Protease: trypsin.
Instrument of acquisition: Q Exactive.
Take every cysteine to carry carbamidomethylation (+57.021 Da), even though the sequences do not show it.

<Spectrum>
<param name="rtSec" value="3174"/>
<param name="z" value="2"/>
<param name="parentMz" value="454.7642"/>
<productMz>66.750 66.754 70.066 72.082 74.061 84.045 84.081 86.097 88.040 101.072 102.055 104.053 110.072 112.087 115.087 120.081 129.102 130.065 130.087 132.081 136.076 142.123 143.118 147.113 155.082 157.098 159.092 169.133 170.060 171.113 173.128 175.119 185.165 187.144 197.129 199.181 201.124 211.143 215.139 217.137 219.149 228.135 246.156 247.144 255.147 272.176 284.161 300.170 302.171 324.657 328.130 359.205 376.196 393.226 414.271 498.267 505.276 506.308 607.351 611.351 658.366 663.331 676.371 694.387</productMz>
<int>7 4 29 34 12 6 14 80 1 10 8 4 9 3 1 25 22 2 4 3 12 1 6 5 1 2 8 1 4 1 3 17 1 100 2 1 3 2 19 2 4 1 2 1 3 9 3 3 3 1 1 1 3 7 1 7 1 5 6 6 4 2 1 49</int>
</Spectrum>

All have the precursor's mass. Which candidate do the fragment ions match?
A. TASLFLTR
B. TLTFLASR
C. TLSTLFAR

C, which is TLSTLFAR. Ion matches (b and y): 1 for A, 3 for B and 8 for C.

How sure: 0.99
What each peak is:
* 74.06 = a1
* 86.10 = imm. L/I
* 112.09 = imm. R-NH3
* 120.08 = imm. F
* 173.13 = int LS-CO
* 175.12 = y1
* 187.14 = a2
* 197.13 = b2-H2O
* 201.12 = int LS
* 215.14 = b2
* 246.16 = y2
* 284.16 = b3-H2O
* 302.17 = b3
* 376.20 = y3-NH3
* 393.23 = y3
* 506.31 = y4
* 607.35 = y5
* 676.37 = y6-H2O
* 694.39 = y6